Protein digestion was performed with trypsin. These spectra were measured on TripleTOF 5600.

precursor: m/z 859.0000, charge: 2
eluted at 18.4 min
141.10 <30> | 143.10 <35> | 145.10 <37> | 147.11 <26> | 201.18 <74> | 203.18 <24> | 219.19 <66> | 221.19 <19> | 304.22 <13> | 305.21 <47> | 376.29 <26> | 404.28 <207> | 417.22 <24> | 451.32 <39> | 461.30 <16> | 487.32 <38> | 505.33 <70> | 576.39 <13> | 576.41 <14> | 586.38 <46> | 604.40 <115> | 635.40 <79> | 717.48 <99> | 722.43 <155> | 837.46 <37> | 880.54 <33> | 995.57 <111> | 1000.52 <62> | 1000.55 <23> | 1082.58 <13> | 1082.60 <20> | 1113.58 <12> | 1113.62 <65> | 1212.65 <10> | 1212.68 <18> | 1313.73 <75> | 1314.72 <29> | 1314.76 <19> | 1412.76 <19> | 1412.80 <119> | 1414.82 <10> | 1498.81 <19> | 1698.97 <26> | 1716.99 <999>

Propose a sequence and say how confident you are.
- [iTRAQ8plex]-VTVIYDSPSK[iTRAQ8plex]: 99%

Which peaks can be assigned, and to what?
intact tag at 305.21; a_1 at 376.29; b_1 at 404.28; y_1 at 451.32; b_2-H2O at 487.32; b_2 at 505.33; b_3-H2O at 586.38; b_3 at 604.40; y_3 at 635.40; b_4 at 717.48; y_4 at 722.43; y_5 at 837.46; b_5 at 880.54; b_6 at 995.57; y_6 at 1000.52; b_7 at 1082.60; y_7 at 1113.62; y_8 at 1212.68; y_9 at 1313.73; p at 1716.99

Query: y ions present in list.
y1, y3, y4, y5, y6, y7, y8 and y9.

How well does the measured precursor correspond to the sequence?
The theoretical value, m/z 859.0032, yields a relative error of -3.8 ppm.

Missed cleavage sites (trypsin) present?
It has none.